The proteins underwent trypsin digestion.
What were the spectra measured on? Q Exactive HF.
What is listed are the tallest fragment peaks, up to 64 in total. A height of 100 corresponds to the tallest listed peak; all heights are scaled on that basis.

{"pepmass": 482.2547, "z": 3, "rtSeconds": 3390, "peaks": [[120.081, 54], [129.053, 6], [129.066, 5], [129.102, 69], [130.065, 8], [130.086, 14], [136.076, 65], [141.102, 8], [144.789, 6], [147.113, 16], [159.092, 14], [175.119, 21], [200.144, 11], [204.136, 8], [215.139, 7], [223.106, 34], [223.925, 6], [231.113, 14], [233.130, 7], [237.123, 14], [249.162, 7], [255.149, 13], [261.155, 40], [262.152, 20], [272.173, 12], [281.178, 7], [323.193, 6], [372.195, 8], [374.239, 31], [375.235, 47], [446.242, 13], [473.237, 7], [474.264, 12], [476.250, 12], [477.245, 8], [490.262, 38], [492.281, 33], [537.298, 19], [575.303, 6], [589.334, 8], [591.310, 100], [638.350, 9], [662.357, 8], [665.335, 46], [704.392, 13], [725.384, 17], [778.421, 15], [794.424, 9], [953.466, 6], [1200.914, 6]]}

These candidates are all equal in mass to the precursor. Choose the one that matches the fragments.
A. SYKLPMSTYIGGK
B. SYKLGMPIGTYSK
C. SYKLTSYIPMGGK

A
Looking at matched b and y ions, we get 11 for A, 4 for B and 6 for C.

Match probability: 0.99
Annotated peaks: 129.102: y1-H2O, 130.086: y1-NH3, 136.076: imm Y, 147.113: y1, 204.136: y2, 223.106: a2, 261.155: y3, 374.239: y4, 474.264: b4-H2O, 476.250: p-H2O+++, 477.245: y9++, 492.281: b4, 537.298: y5, 589.334: b5, 638.350: y6, 725.384: y7, 953.466: y9